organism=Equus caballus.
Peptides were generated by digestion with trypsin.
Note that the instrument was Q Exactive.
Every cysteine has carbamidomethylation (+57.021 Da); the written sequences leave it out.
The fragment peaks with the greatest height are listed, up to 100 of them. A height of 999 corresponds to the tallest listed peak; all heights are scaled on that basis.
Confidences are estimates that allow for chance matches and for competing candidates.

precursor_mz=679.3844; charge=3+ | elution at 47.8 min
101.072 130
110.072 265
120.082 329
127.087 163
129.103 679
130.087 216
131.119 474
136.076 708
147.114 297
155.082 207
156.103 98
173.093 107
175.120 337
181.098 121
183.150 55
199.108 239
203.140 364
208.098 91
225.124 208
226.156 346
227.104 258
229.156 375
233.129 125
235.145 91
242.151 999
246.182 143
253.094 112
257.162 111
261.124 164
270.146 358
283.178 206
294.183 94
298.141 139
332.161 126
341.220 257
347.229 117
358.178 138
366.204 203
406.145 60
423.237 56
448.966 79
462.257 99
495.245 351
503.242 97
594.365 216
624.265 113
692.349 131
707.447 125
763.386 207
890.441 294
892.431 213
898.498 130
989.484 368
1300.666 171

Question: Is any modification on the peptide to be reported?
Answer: No.

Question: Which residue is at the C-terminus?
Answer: Lysine, K.

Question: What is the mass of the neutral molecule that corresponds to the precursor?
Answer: 2035.131 Da. Working: subtract the proton mass 1.00728 from the m/z, then multiply by 3.

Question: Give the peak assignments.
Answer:
y(1) 147.114
y(2) 246.182
y(3) 347.229
y(4) 462.257
y(6) 692.349
y(7) 763.386
y(8) 892.431
y(9) 989.484
y(9)^2 495.245
y(12) 1300.666
b(2) 242.151
b(3) 341.220
y(1)-H2O 129.103
y(1)-NH3 130.087
y(2)-NH3 229.156
b(2)-NH3 225.124
internal GPK 283.178
internal PEA 298.141
immonium Q 101.072

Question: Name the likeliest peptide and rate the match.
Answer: LQVLGPKPTLPEATEDTVK 99%